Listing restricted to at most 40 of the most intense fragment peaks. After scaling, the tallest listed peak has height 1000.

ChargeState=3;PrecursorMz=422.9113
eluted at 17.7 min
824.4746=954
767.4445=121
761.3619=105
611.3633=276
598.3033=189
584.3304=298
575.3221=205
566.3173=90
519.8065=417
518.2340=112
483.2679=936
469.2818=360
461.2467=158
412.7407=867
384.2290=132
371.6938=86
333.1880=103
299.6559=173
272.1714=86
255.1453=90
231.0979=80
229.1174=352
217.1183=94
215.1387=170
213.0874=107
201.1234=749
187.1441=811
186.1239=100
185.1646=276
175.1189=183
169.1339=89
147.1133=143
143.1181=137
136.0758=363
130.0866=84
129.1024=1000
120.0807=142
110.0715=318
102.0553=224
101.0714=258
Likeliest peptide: VETIGGVKPNPR 99%
Formula: C55H95N17O17
Theoretical neutral mass: 1265.7092 Da
Error: +2.3 ppm
Matched intensity: 64%
Bond coverage: 9 of 11
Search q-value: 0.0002
Protein match: Alcohol dehydrogenase, iron-dependent (ANACAC_01728, B0MDT5)
Taxon: Anaerostipes caccae
Order not fixed by the main ion series: G6-V7, P9-N10
Fragment annotation: immonium E = 102.0553; y1 = 175.1189; int TI-CO = 187.1441; a2 = 201.1234; int ET-H2O = 213.0874; int TI = 215.1387; b2 = 229.1174; int ET = 231.0979; y2-NH3 = 255.1453; y2 = 272.1714; y7(2+) = 384.2290; y8(2+) = 412.7407; y9(2+) = 469.2818; y4 = 483.2679; y10(2+) = 519.8065; y11-H2O(2+) = 575.3221; y11(2+) = 584.3304; y5 = 611.3633; y8 = 824.4746

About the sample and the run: Species listed for the study: Anaerostipes caccae and Pseudoramibacter alactolyticus. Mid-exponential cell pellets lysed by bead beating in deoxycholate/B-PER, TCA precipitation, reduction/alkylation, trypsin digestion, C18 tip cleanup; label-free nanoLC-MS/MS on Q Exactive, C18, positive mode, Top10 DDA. Recorded for this sample: material: cells; time: mid-exponential phase. The digest was prepared with trypsin. The instrument in this experiment was Q Exactive; ions were fragmented by HCD.